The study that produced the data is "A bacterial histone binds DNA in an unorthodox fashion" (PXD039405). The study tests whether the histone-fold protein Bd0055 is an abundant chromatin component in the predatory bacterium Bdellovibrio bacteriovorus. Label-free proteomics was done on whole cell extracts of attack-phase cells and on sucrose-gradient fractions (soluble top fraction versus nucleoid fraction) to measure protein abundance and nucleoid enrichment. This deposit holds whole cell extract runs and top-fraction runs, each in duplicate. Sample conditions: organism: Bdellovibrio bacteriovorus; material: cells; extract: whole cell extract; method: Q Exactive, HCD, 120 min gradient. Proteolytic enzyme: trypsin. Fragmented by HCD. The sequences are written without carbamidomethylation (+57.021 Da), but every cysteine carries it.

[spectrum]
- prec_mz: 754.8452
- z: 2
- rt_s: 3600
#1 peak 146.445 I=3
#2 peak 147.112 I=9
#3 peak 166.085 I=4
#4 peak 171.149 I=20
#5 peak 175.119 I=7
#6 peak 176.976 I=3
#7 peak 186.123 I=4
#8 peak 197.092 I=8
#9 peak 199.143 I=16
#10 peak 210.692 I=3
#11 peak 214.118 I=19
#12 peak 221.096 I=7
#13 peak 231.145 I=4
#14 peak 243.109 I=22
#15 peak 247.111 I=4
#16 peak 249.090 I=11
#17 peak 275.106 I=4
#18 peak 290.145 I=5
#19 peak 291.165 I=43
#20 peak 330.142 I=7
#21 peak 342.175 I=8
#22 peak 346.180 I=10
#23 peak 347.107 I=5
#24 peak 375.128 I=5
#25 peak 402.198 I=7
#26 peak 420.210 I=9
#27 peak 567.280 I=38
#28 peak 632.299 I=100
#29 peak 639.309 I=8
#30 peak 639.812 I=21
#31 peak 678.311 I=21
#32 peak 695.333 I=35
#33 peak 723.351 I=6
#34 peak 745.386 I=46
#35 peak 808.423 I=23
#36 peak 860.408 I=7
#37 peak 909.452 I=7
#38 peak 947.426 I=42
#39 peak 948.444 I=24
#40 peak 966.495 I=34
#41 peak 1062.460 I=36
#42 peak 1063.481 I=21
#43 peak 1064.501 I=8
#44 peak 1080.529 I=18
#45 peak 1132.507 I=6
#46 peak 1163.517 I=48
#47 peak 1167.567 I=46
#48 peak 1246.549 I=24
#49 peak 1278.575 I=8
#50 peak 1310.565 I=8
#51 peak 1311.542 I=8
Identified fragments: 171.149 -> a2, 175.119 -> y1, 199.143 -> b2, 290.145 -> y2, 346.180 -> b3, 632.299 -> y6, 745.386 -> y7, 860.408 -> y8, 1062.460 -> y10, 1132.507 -> b11, 1163.517 -> y11, 1246.549 -> y12-CH4SO, 1310.565 -> y12
Suggested sequence: VVM(ox)TDSDLPTGSDR [0.99]
Molecular formula: C60H101N17O26S; Theoretical neutral mass: 1507.6824 Da; Intensity explained: 37%; Protein: 3-deoxy-manno-octulosonate cytidylyltransferase (kdsB, Q6MPP1); Residues: 66-79; Organism: Bdellovibrio bacteriovorus; Neutral mass: 1507.676 Da; Residues whose order the peaks leave open: D5-S6, P9-G11